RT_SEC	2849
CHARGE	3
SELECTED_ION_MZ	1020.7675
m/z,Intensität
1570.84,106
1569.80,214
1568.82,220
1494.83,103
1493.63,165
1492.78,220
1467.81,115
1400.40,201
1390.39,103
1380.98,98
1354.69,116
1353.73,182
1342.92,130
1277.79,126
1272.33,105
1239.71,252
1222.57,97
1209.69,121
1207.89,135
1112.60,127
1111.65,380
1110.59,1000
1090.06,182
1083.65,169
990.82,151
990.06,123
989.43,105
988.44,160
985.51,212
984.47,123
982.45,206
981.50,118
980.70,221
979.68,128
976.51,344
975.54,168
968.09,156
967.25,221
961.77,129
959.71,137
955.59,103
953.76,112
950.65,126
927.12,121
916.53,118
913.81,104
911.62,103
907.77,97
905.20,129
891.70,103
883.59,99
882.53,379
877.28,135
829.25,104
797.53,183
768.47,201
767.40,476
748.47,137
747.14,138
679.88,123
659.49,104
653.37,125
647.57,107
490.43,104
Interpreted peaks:
mz,ion
490.43,y4
653.37,y5 +Y
767.40,y6 +N
882.53,y7 +D
1110.59,y9 +LD
1239.71,y10 +E
1353.73,y11 +N
1467.81,y12 +N
1568.82,y13 +T
927.12,y16²⁺ +NAV
1207.89,y20²⁺
1272.33,y21²⁺ +E
1492.78,b13
747.14,b13²⁺
797.53,b14²⁺ +T
911.62,b16²⁺ +NN
1090.06,b19²⁺ +ELD
1342.92,b23²⁺
1400.40,b24²⁺ +D
768.47,y6 13C
883.59,y7 13C
1111.65,y9 13C
1354.69,y11 13C
1493.63,b13 13C
1569.80,y13 13C
Top hit: GPESFEM[Oxidation]NHYNAVTNNELDDNYLDSR
Assignment confidence: 98%
Mods: oxidation on M7 | Protein match: Phospholipid-transporting ATPase DRS2 (DRS2, P39524) | Protein positions: 130-155 | Organism: Saccharomyces cerevisiae

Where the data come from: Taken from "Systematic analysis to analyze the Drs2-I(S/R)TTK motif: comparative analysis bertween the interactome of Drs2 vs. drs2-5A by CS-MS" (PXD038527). organism=Saccharomyces cerevisiae. Conditions of this sample: material: cells; treatment: DSSO crosslinking 2.5 mM; extract: GFP-Trap pull-down. Enzyme used for proteolysis: trypsin. Fragmentation: CID; instrument: LTQ Orbitrap Velos. Fragment m/z values are accurate only to about 0.5.